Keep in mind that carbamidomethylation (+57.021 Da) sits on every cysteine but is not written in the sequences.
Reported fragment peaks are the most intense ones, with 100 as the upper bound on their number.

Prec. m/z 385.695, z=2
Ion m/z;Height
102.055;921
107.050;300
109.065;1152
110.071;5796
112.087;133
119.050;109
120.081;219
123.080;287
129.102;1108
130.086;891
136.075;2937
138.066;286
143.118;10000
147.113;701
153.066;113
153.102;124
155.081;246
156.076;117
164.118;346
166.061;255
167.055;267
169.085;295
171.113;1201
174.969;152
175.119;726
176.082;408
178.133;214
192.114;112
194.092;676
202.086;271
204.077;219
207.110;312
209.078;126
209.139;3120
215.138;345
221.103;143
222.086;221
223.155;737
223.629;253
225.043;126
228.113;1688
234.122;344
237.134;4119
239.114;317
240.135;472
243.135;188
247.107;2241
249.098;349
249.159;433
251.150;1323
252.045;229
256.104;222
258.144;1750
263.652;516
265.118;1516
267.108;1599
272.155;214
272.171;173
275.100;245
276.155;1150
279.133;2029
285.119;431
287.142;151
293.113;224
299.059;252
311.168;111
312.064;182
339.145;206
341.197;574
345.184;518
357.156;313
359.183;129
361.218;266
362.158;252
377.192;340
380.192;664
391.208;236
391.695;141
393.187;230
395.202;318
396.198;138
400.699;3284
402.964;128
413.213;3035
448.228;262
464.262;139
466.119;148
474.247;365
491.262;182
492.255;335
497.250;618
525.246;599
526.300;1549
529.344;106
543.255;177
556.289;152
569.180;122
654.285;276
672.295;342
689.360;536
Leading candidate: unidentified
Precursor neutral mass: 769.375 Da

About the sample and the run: The proteins were cleaved with trypsin. Instrument: Q Exactive HF (fragmentation by HCD).